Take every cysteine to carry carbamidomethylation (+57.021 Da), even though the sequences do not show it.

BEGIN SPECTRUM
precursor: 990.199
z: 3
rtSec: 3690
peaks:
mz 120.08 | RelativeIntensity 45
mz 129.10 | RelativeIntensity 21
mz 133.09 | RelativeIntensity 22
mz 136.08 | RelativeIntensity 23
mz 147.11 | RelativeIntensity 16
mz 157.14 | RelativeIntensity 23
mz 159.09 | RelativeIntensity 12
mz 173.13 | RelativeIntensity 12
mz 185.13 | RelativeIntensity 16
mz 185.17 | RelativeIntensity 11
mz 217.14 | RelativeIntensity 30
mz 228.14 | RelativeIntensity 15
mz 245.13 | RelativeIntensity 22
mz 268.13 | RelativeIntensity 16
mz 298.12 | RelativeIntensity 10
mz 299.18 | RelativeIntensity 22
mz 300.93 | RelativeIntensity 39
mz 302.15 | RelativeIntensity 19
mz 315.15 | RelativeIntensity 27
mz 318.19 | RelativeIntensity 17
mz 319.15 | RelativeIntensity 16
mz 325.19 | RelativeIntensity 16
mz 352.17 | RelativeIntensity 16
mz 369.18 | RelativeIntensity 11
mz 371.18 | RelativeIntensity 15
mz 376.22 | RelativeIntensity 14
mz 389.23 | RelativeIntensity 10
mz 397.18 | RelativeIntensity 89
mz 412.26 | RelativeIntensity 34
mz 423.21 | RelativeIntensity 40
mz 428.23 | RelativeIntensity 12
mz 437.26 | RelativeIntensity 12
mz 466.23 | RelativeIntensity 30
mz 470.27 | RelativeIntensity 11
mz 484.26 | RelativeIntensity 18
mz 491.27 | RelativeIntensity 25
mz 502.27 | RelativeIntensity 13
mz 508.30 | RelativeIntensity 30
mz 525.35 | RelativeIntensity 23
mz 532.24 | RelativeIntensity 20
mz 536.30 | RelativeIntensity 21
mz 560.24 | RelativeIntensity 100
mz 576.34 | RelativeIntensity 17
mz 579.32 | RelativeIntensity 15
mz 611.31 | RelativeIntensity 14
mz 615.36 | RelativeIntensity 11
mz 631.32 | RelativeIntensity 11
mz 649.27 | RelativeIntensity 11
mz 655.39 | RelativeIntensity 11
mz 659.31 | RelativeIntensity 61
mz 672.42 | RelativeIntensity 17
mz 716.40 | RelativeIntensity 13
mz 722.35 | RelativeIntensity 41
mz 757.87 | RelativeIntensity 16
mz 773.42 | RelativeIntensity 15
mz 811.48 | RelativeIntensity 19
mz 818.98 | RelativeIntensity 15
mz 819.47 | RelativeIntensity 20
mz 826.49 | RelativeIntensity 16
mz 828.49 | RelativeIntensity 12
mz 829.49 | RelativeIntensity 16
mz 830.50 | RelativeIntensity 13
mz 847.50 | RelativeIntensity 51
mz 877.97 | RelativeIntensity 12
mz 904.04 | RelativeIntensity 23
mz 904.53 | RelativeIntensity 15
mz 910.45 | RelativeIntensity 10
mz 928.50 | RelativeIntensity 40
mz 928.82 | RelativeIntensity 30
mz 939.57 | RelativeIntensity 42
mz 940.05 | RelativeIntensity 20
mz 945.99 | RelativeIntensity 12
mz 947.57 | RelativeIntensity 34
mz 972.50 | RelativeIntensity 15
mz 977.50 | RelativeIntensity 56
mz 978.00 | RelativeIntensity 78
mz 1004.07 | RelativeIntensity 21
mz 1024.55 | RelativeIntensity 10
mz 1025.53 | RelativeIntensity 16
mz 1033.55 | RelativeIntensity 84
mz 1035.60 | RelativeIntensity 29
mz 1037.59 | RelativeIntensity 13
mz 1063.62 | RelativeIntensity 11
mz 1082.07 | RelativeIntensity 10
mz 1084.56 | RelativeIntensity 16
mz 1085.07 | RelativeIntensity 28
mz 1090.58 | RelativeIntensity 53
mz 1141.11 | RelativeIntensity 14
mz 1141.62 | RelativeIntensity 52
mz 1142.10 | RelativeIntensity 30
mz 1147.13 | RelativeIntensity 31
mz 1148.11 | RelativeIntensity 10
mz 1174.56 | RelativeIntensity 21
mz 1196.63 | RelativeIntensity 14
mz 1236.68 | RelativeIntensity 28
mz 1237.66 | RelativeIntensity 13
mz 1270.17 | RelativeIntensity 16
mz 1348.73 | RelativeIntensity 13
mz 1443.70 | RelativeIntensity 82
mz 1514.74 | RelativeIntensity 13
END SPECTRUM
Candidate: INGEYVINPTIEQNELSDIHLTVAGTK
Chance of being right: 0.90
Mods: none
Elemental formula: C130H210N34O45
Explained intensity: 32%
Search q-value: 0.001
Source protein: Polyribonucleotide nucleotidyltransferase (pnp, A0AAW9JXG9)
Position in protein: 156-182
Protein's organism: Carnobacterium maltaromaticum
Residues the ladder does not order: I1-N2, G3-Y5, P9-I11, E12-L16, S17-D18, H20-L21, T22-V23, A24-T26
Matched peaks: 147.11 [y1] | 376.22 [y4] | 576.34 [y6] | 826.49 [y8] | 939.57 [y9] | 1141.62 [y11] | 877.97 [y16²⁺] | 1033.55 [y19²⁺] | 1090.58 [y20²⁺] | 1147.13 [y21²⁺] | 1196.63 [y22²⁺] | 228.14 [b2] | 129.10 [y1-H2O] | 1037.59 [y10-NH3] | 1236.68 [y12-H2O] | 1237.66 [y12-NH3] | 1024.55 [y19-H2O²⁺] | 1082.07 [y20-NH3²⁺] | 268.13 [b3-NH3] | 397.18 [b4-NH3] | 560.24 [b5-NH3] | 659.31 [b6-NH3] | 1084.56 [b10-NH3] | 325.19 [internal INP] | 136.08 [imm Y]

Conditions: Conditions of this sample: material: bacterial cells; medium: meat simulation medium; time: exponential growth phase. Cleavage enzyme: trypsin. Run on Q Exactive HF-X, fragmented with HCD.